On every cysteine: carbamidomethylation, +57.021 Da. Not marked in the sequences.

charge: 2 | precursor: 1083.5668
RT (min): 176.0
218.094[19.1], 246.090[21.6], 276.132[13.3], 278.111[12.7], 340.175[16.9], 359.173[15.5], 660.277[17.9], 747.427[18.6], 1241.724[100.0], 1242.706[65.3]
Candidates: {"NMIGAFYQPQAVVIDTASLK": "about even, 60%"}
Fragment ions: 218.094 [a2], 246.090 [b2], 359.173 [b3], 747.427 [y7], 1241.724 [y12]

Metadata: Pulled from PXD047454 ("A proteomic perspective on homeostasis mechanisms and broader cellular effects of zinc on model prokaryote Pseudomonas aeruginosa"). This one is from Pseudomonas aeruginosa PAO1. Sample details: material: cells; medium: M9 minimal medium; time: 16 h (mid-log phase). Cleavage enzyme: trypsin. Analysis was carried out on Q Exactive.